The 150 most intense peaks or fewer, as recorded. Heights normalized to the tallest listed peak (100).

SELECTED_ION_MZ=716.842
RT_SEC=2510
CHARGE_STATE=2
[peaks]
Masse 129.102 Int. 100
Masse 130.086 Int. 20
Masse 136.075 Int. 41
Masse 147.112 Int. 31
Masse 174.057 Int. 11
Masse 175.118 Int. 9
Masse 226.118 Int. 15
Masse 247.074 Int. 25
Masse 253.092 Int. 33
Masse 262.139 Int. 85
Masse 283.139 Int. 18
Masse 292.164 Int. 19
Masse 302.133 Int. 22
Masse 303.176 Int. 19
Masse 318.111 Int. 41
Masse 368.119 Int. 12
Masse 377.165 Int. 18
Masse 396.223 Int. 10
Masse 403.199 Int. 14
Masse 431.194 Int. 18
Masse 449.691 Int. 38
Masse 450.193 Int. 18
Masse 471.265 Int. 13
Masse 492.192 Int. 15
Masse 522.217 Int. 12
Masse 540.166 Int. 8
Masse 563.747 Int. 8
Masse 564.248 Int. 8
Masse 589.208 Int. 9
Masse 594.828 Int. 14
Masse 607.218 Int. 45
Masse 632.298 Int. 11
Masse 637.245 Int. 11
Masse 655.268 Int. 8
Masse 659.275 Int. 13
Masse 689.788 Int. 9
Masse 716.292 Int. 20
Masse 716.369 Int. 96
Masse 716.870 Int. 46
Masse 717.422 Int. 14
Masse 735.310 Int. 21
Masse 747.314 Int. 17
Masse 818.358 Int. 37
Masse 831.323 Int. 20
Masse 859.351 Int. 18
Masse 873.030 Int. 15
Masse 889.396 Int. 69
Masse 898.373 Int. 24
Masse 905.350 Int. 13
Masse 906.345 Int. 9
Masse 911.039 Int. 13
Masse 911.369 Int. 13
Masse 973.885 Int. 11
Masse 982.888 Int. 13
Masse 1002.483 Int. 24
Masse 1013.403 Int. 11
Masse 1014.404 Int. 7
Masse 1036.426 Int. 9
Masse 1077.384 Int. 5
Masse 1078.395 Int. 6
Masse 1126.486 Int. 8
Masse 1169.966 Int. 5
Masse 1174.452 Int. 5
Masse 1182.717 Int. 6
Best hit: MADLLAADDVDGAR (near certain, 99%)
Modifications: none; Share of listed intensity explained: 18%; Bond coverage: 7 of 13
Fragment annotation:
  175.118 y1
  303.176 y3
  632.298 y6
  818.358 y8
  889.396 y9
  1002.483 y10
  318.111 b3
  431.194 b4
  403.199 a4

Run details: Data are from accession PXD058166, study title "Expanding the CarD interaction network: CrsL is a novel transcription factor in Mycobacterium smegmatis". This one is from Mycolicibacterium smegmatis. The sample: material: cells; genotype: ApeB-FLAG; treatment: anhydrotetracycline induction; dose: 10 ng/mL anhydrotetracycline; time: stationary phase (24 h); medium: Middlebrook 7H9 with 0.2% glycerol and 0.05% Tween 80; extract: anti-FLAG immunoprecipitation eluate. Digest: trypsin. MS/MS on Orbitrap Fusion Lumos, fragmentation by HCD.